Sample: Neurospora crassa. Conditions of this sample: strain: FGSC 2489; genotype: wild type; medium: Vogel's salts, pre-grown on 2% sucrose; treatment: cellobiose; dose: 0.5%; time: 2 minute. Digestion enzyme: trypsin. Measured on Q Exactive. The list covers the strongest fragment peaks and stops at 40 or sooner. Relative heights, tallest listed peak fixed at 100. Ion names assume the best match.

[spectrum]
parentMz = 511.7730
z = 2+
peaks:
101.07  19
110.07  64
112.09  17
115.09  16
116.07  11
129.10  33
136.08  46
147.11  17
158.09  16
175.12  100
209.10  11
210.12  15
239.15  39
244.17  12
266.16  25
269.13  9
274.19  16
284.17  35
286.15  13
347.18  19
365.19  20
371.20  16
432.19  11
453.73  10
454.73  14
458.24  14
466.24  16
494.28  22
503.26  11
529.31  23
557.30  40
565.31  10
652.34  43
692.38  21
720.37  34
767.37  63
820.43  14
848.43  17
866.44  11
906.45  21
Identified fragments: y1 +R at 175.12, y3 +YQ at 466.24, y4 +V at 565.31, y5 +S at 652.34, y6 +D at 767.37, b3 +VRD at 371.20, b4 +S at 458.24, b5 +V at 557.30, b6 +Y at 720.37, b7 +Q at 848.43, y1-17 at 158.09, y2-17 at 286.15, y7-17 at 906.45, y7-17(2+) at 453.73, b2-17 at 239.15, a5 at 529.31, a6 at 692.38, parent-17(2+) at 503.26, imm Q at 101.07, imm R-17 at 112.09, imm Y at 136.08
Matches: {"VRDSVYQR": "secure, 99%"}
Formula: C43H71N15O14
Monoisotopic mass: 1021.5305 Da
Matched intensity: 61%
Backbone bonds with an ion: 6 of 7
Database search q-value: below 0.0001
Protein: HMG box domain-containing protein (NCU03126, Q7SFW9)
Residues: 34-41
Protein's organism: Neurospora crassa
Neutral mass: 1021.531 Da